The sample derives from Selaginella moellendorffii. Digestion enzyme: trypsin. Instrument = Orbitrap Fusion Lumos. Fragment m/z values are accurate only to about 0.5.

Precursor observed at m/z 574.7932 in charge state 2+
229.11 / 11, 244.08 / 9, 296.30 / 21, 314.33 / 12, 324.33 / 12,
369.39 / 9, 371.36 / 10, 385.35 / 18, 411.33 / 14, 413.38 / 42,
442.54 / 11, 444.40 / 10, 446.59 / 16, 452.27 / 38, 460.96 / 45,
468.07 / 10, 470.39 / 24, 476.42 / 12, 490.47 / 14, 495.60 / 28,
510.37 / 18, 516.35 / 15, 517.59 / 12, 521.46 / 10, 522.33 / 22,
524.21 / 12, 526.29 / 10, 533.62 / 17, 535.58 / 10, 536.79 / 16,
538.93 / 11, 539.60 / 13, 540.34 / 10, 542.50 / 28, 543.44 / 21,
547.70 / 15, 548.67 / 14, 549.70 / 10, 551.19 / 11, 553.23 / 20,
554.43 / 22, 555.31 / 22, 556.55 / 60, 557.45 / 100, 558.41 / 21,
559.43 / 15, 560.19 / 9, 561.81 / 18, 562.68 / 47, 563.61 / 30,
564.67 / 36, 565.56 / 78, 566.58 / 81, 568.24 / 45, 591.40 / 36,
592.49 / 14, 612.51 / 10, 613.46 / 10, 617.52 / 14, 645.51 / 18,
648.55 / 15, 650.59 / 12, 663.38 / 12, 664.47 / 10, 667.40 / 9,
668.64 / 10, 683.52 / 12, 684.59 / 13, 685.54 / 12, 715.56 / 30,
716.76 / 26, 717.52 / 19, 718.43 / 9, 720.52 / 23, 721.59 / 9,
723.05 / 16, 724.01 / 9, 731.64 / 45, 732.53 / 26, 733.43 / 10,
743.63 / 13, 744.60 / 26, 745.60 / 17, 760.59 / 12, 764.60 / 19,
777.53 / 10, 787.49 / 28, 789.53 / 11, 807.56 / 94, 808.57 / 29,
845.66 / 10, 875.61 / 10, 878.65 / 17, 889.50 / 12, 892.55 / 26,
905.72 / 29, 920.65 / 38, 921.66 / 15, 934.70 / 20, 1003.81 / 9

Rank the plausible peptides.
{"EVISEDSTIR": 0.99}

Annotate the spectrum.
b(2)+ at 229.11, a(3)+ at 314.33, b(3)-H2O+ at 324.33, b(4)-H2O+ at 411.33, y(8)++ at 460.96, y(4)+ at 476.42, prec-H2O++ at 565.56, y(5)+ at 591.40, y(5)+ isotope at 592.49, y(6)+ at 720.52, y(6)+ isotope at 721.59, b(7)+ at 760.59, y(7)+ at 807.56, y(7)+ isotope at 808.57, y(8)+ at 920.65, y(8)+ isotope at 921.66

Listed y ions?
y4, y5, y6, y7 and y8.

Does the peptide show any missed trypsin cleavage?
Missed sites: 0.